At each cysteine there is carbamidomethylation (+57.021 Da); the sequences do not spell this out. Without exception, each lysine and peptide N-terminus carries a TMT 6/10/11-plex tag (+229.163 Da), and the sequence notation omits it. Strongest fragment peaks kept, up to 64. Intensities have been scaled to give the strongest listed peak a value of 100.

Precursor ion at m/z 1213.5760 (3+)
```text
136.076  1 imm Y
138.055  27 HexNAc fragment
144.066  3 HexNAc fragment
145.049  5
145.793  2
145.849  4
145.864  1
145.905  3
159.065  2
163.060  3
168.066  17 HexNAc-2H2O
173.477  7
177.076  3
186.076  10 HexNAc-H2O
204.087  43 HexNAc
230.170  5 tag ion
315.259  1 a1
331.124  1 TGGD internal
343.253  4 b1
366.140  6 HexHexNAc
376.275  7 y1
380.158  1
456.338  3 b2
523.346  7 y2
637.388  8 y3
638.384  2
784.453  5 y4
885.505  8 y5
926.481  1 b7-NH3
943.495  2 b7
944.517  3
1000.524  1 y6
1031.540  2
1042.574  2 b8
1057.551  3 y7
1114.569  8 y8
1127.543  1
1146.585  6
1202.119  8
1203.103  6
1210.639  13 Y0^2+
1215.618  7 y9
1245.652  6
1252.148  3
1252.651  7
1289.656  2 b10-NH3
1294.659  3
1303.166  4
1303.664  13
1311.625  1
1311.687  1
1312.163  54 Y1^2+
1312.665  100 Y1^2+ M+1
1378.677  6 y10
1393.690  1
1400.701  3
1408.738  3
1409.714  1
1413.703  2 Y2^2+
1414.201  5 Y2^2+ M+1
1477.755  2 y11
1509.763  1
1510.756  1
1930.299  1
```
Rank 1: LLGNNSDVYTGGDTFNFK, glycosylated (about 1216 Da of glycan, composition uncertain), taking the precursor as the M+2 isotope peak (prob. 0.90)
Observed mass: 3637.706 Da

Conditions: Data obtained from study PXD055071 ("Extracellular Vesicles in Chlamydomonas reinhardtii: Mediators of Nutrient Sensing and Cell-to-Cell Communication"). The specimen is from Chlamydomonas reinhardtii. Sample details: material: extracellular vesicles from culture medium. The digestion used trypsin. Recorded with HCD fragmentation (instrument: Orbitrap Fusion).